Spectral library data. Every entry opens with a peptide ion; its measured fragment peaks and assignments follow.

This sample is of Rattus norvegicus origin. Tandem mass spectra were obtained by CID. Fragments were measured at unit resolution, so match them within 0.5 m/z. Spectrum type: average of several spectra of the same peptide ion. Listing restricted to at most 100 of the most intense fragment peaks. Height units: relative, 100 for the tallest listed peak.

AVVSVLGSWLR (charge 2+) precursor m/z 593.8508
175.10 3 y1
202.30 1
226.20 3
244.70 1
262.30 2
270.20 4
271.20 2
288.20 15 y2
289.40 2
310.00 1
339.20 6 b4-H2O
357.70 2
373.10 1
386.40 2
411.20 3
419.10 1
428.30 3 a5
429.10 3
438.10 25
439.20 4
446.20 3
452.20 7
456.20 16 b5 or y3-H2O
457.00 2
470.40 3
471.80 1
473.70 5
474.50 17
475.30 2
477.80 3
480.40 4
483.40 1
492.30 1
495.10 2
499.90 1
509.00 17 y9²⁺
516.30 1
520.30 3
522.40 2
541.30 3 a6
548.40 5
549.30 4
551.20 23
552.20 7
558.10 5
559.30 3
561.40 26 y4
562.30 5 y4 isotope
563.30 2
566.10 6
567.60 2
569.30 47 b6
570.30 13 b6 isotope
575.30 16
576.20 37
577.30 11
578.30 3
584.60 21 p-H2O²⁺
600.40 5
608.40 6 b7-H2O
612.50 2
618.30 100 y5
619.40 26 y5 isotope
624.40 1
626.40 10 b7
632.30 4
645.90 1
662.00 1
688.10 3
695.20 6
696.00 3
704.50 1
713.40 15 b8
716.30 3
731.40 68 y6
732.50 17 y6 isotope
768.30 5
773.70 2
774.70 2
791.60 1
795.10 1
830.60 6
840.50 2
857.20 1
863.20 1
881.40 12 b9-H2O
899.30 7
900.50 5
917.40 12 y8
918.70 7
924.60 2
927.70 2
935.50 2
944.40 5
961.50 1
970.50 3
983.30 2
994.40 4
1012.40 13
1016.70 6
Confidence in the match: high

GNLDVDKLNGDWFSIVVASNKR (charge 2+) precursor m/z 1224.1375
504.50 5
575.40 14 y5
576.40 3 y5 isotope
674.60 15
675.50 4
743.50 3
773.50 20 y7
774.50 6 y7 isotope
793.90 3
797.70 3
837.50 7 b8-H2O
838.50 4
853.40 4
854.30 3
855.50 14 b8
856.40 6 b8 isotope
886.50 6 y8
908.70 19 y16-H2O²⁺
909.70 10
917.70 66 y16²⁺
918.60 15
955.80 3
966.50 6
966.80 4
969.40 9 b9
969.90 4
973.60 16 y9
974.50 13
975.70 5
976.70 3
1010.20 3
1015.60 9 y18-H2O²⁺
1016.20 15
1024.80 36 y18²⁺
1025.70 7
1044.80 3
1065.00 3
1073.60 5
1081.50 5
1082.90 5
1095.70 4
1096.90 4
1120.60 14 y10
1121.60 7 y10 isotope
1123.20 8
1124.50 13 b11-NH3
1125.50 4 b11-NH3 isotope
1127.60 5
1132.50 3
1138.40 4
1141.50 48 b11
1142.50 20 b11 isotope
1143.50 5
1146.10 3
1176.60 5
1179.90 4
1187.60 4
1193.40 4
1195.50 3
1197.40 9
1198.50 7
1206.70 55
1207.60 32
1208.20 6
1288.60 4
1289.80 7
1290.60 3
1306.60 100 y11
1307.70 47 y11 isotope
1308.80 8
1327.60 3 b12
1328.70 3
1404.00 4
1421.70 6 y12
1422.70 6 y12 isotope
1474.60 5 b13
1476.00 5
1478.70 16 y13
1479.70 11 y13 isotope
1481.00 7
1575.90 4
1576.70 5
1592.70 34 y14
1593.70 16 y14 isotope
1594.90 8
1675.90 6
1705.90 18 y15
1707.00 18 y15 isotope
1707.90 5
1773.70 9
1774.70 7
1833.90 5 y16
1834.90 5 y16 isotope
1855.90 4 b17-NH3
1872.90 9 b17
1874.10 6 b17 isotope
1943.80 6
1944.90 5
1949.20 4
1950.20 4
Confidence in the match: high

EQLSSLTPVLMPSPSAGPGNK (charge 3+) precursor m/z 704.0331
353.10 3
355.20 4
364.30 7
411.30 4
440.20 6
441.30 3
447.50 3
456.50 48 y10²⁺
468.30 8
472.10 8
478.30 3
522.00 14 y11²⁺
523.20 4
525.70 4
526.50 4
534.80 17 b10²⁺
535.50 7
542.30 4
543.50 6
578.30 5
582.20 4
591.40 15 b11-H2O²⁺
592.50 4
600.30 29 b11²⁺
601.10 14
617.60 4
622.30 4
623.30 4
625.50 3
626.40 3
640.20 8
641.20 4
653.30 4
655.10 8
658.40 9 b6
659.30 4 b6 isotope
664.30 3
667.20 4
668.20 4
669.20 3
671.60 5
672.50 3
676.30 14 y14²⁺
677.10 15
678.20 3
680.50 4
681.00 3
682.40 3
683.20 4
683.90 3
684.70 6
685.80 13
686.60 15
687.60 8
688.70 4
691.50 5
692.40 9 b13²⁺
693.90 9
694.70 11
718.30 5
727.30 20 y8
728.40 6 y8 isotope
741.30 7
742.50 5
759.30 5 b7
775.10 3
783.50 5
784.50 4
810.30 3
811.30 3
814.50 5 y9
820.30 4
827.20 6
827.70 4
849.50 5
850.50 5
862.30 3
870.40 4
871.10 4
894.60 3
911.50 100 y10
912.50 41 y10 isotope
913.60 8
937.70 3
940.50 28
941.50 12
942.50 3
955.40 5
983.90 3
1042.60 8 y11
1043.70 4 y11 isotope
1050.20 5
1051.60 4
1068.50 23 b10
1069.50 9 b10 isotope
1167.50 3
1181.60 6
1199.60 10 b11
1200.70 7 b11 isotope
1201.70 4
Confidence in the match: high

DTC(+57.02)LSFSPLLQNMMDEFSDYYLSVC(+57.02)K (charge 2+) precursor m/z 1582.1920
493.30 24 y4
606.40 21 y5
769.50 37 y6
770.30 12
793.20 21
811.30 19 b7
932.60 33 y7
933.40 19 y7 isotope
1003.60 15 b9-H2O
1021.60 17 b9
1047.40 23 y8
1116.40 19
1117.50 15
1134.70 100 y9 or b10
1135.70 43
1136.70 12
1177.30 25 y19²⁺
1178.30 17
1221.20 22
1244.50 26
1246.00 12
1262.50 22 b11
1263.60 13 b11 isotope
1281.60 44 y10
1282.50 34 y10 isotope
1283.50 13
1294.40 21 y21²⁺
1329.90 19
1337.90 43 y22²⁺
1338.60 35
1339.70 11
1376.60 17 b12
1393.70 11 y11-NH3
1394.40 21 y23²⁺
1395.10 14
1396.30 12
1410.70 56 y11
1411.70 31 y11 isotope
1412.80 16
1452.50 12
1466.60 14
1470.80 12
1472.80 12
1474.50 17 y24²⁺
1476.30 15
1489.50 12
1490.60 14
1492.80 11
1501.00 12
1507.40 21
1508.50 18
1509.50 17
1516.10 16
1524.60 12
1525.50 73
1526.60 47
1527.80 21
1538.60 18
1540.50 12
1543.10 14
1546.50 12
1547.50 18
1549.20 16
1551.60 16
1552.90 15
1554.80 14
1555.90 31
1557.10 23
1559.60 22
1560.20 31
1561.40 35
1562.10 41
1563.10 29
1564.70 37
1565.80 18
1566.40 17
1620.80 11 b14-H2O
1638.70 15 b14 or y13-H2O
1639.50 15
1656.50 36 y13
1657.70 33 y13 isotope
1658.70 20
1753.40 21
1787.90 37 y14
1788.80 22 y14 isotope
1789.80 15
1790.80 12
1865.70 17
1866.70 12
1867.90 13
1882.80 19 b16
1883.80 19 b16 isotope
1885.00 15
1885.90 11
1901.90 85 y15
1902.70 62
1903.80 48
1904.60 14
1995.50 17
1996.40 32
Confidence in the match: high

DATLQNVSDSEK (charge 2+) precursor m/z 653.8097
242.20 3
243.10 2
252.20 3
270.10 19 b3-H2O
271.10 2
276.30 2 y2
288.20 15 b3
355.10 4
363.30 13 y3
383.10 27 b4-H2O
384.20 4
401.20 13 b4
402.20 3 b4 isotope
453.80 5
460.40 3
478.20 21 y4
479.30 4 y4 isotope
501.00 2
510.40 9 y9²⁺
511.30 11 b5-H2O
512.40 3
529.20 16 b5
530.30 5 b5 isotope
543.00 5
547.30 5 y5-H2O
552.00 42 y10-H2O²⁺
552.90 5
554.20 2
556.40 2
560.90 60 y10²⁺
565.30 78 y5
566.30 16 y5 isotope
579.80 3
581.30 2
587.80 3
588.40 3
593.20 2
596.40 5
597.50 3
601.40 3
604.50 3
608.40 3
610.40 3
613.60 2
614.40 3
623.10 5
624.10 3
625.40 5 b6-H2O
626.30 7 b6-NH3
627.20 7
627.90 4
630.70 2
631.80 5
632.40 4
633.00 4
636.10 58
636.60 78
637.40 14
638.30 3
639.30 3
641.70 3
642.30 4
643.40 9 b6
645.00 100 p-H2O²⁺
646.00 15
664.40 4 y6
707.30 4
708.40 3
724.40 11 b7-H2O
725.30 17 b7-NH3
726.30 4 b7-NH3 isotope
742.30 28 b7
743.40 10 b7 isotope
760.50 3
761.40 4 y7-NH3
774.50 3
778.40 85 y7
779.40 21 y7 isotope
811.40 4 b8-H2O
812.40 5 b8-NH3
829.30 11 b8
830.40 3 b8 isotope
888.50 10 y8-H2O
889.50 23 y8-NH3
890.50 8 y8-NH3 isotope
906.50 83 y8
907.50 27 y8 isotope
926.50 3 b9-H2O
934.60 3
944.50 7 b9
945.30 4
984.80 2
1019.50 30 y9
1020.50 12 y9 isotope
1031.30 3
1120.60 6 y10
1142.40 5
1143.40 3
1160.50 7 b11
1161.50 4 b11 isotope
Confidence in the match: high

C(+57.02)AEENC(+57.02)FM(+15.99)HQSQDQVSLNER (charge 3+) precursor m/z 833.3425
361.30 10 b3
418.30 14 y3
531.30 14 y4
618.40 89 y5
619.30 22 y5 isotope
662.50 8 b10²⁺
697.30 10
704.20 6
706.60 12
711.60 7
717.40 35 y6
718.50 10 y6 isotope
719.50 8
720.90 27 y12²⁺
729.50 6
747.30 11 b6-NH3
751.00 10
752.00 22
760.70 16
761.50 13
769.80 18 b12²⁺
770.60 9
775.00 39
780.30 10 y19³⁺
781.20 17
783.40 23
784.60 10
786.20 8
789.40 16
794.80 30
797.80 30
798.90 10
800.80 26
801.60 24
802.60 14
803.60 8
806.40 30
807.10 13
809.70 10
810.60 27
811.90 20
812.60 26
815.30 51
815.80 44
817.70 7
818.60 29
819.30 12
820.10 8
821.00 32
821.90 44
823.50 100
824.50 18
845.50 12 y7
859.60 6
868.20 19 y14²⁺
873.90 11
882.50 15 b14-H2O²⁺
883.40 13
891.40 14 b14²⁺
892.10 9
909.10 7
914.50 16
923.20 13
924.00 12
927.30 9
931.70 34
932.50 21
939.10 8 y15-H2O²⁺
940.00 9
940.80 36 b15²⁺
942.20 30
947.20 14
948.20 15 y15²⁺
954.60 31
960.50 27 y8
961.60 13 y8 isotope
966.30 9
975.90 7
985.10 8
996.70 11
1005.00 32 y16²⁺
1006.30 11
1032.30 12
1032.70 7
1041.00 14 b17²⁺
1060.90 20
1061.60 6
1069.40 26 y17²⁺
1070.20 32
1088.60 11 y9
1089.70 7 y9 isotope
1098.20 14 b18²⁺
1116.60 8
1124.70 12
1125.60 28
1134.30 54 y18²⁺
1162.50 11 b19²⁺
1164.30 7
1175.40 16 y10
1422.70 8 y12-H2O
Confidence in the match: high